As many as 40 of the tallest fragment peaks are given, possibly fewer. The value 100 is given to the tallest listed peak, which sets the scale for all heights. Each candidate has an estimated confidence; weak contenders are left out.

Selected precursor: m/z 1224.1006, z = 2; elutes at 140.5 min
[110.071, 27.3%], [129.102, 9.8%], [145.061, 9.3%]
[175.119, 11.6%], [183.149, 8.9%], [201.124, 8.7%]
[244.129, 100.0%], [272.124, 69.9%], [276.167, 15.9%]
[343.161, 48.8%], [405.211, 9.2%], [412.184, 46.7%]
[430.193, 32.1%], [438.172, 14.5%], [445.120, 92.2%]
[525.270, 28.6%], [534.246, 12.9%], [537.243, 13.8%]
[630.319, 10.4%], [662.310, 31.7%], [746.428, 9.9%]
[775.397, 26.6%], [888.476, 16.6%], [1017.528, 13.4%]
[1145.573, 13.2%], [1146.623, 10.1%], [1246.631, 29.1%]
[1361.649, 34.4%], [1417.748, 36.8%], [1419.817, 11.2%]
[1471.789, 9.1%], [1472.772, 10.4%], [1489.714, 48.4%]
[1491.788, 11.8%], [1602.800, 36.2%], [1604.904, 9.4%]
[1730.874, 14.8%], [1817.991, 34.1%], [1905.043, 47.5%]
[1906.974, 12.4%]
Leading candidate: (+57.02)-DVASLSSQLQDTQELLQEETR
Certainty: 0.70
Other candidates: none close
Neutral mass: 2446.187 Da
Fragment assignments:
| m/z | ion |
|---|---|
| 145.061 | a1 |
| 175.119 | y1 |
| 201.124 | internal SL |
| 244.129 | a2 |
| 272.124 | b2 |
| 276.167 | y2 |
| 343.161 | b3 |
| 405.211 | y3 |
| 412.184 | b4-H2O |
| 430.193 | b4 |
| 525.270 | b5-H2O |
| 534.246 | y4 |
| 630.319 | b6 |
| 662.310 | y5 |
| 775.397 | y6 |
| 888.476 | y7 |
| 1017.528 | y8 |
| 1145.573 | y9 |
| 1246.631 | y10 |
| 1361.649 | y11 |
| 1489.714 | y12 |
| 1602.800 | y13 |
| 1730.874 | y14 |

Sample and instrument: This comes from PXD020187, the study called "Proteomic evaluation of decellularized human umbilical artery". Biological source: Homo sapiens. Conditions of this sample: material: umbilical artery; treatment: native (not decellularized). Enzymatic digestion was performed using trypsin. Recorded with HCD fragmentation (instrument: LTQ).